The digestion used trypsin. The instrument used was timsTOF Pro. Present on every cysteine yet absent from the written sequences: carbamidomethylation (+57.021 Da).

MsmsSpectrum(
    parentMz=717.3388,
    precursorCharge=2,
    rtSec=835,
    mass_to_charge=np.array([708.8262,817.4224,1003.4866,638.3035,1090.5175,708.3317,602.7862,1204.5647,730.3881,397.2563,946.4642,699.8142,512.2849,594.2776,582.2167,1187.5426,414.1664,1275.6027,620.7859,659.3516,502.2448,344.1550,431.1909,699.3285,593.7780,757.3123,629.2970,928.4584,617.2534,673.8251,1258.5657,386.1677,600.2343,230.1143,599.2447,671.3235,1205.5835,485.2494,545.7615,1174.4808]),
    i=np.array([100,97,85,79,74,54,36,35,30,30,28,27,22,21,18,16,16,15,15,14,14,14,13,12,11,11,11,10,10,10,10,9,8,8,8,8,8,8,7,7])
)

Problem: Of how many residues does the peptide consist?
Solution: Number of residues: 14.

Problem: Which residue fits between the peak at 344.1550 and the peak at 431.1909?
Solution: The gap comes to 87.0359. The residue that fits is serine (S), residue mass 87.0320.

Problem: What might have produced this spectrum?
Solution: SAANSGESAFDHLK
Confidence in the match: 0.99

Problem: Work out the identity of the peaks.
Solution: 230.1143 b3 | 344.1550 b4 | 397.2563 y3 | 414.1664 b5-NH3 | 431.1909 b5 | 502.2448 y9++ | 512.2849 y4 | 545.7615 y10++ | 593.7780 y11-H2O++ | 594.2776 y11-NH3++ | 599.2447 b7-H2O | 600.2343 b7-NH3 | 602.7862 y11++ | 617.2534 b7 | 629.2970 y12-H2O++ | 638.3035 y12++ | 659.3516 y5 | 673.8251 y13++ | 708.3317 p-H2O++ | 708.8262 p-NH3++ | 730.3881 y6 | 757.3123 b9-H2O | 817.4224 y7 | 928.4584 y8-H2O | 946.4642 y8 | 1003.4866 y9 | 1090.5175 y10 | 1174.4808 b12 | 1187.5426 y11-NH3 | 1204.5647 y11 | 1258.5657 y12-NH3 | 1275.6027 y12

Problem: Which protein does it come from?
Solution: 12 kDa heat shock protein (C5L36_0A08980, A0A2U9QZ75, Pichia kudriavzevii), residues 128 to 141 (other genes whose proteins hold it: 3).

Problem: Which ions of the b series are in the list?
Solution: b3, b4, b5, b7 and b12.

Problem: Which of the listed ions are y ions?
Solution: y3, y4, y5, y6, y7, y8, y9, y10, y11, y12 and y13.

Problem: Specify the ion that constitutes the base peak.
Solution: m/z 708.8262: p-NH3++, the whole peptide after loss of ammonia.